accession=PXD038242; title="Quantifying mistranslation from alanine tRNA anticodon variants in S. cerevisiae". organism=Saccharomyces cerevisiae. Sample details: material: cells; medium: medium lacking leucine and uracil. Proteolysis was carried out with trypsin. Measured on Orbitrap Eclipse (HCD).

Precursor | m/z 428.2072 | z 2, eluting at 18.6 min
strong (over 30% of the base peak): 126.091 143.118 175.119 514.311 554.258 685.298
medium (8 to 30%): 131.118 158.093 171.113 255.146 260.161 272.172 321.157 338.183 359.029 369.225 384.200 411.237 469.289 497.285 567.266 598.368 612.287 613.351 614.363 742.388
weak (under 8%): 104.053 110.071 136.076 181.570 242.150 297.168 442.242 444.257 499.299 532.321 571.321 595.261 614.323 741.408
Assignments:
175.119 y1
338.183 y2
554.258 y4
685.298 y5
171.113 b2
158.093 y1-NH3
321.157 y2-NH3
143.118 a2
104.053 imm. M
136.076 imm. Y
Candidates, best first: {"AVMSEYR": "very strong, 98%"}
PTMs: none | Explained intensity: 37% | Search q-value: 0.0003 | From protein: Ribosome-interacting GTPase 1 (RBG1, P39729) | Protein's organism: Saccharomyces cerevisiae | Measured neutral mass: 854.400 Da | Order taken from the database: A1-V2, S4-E5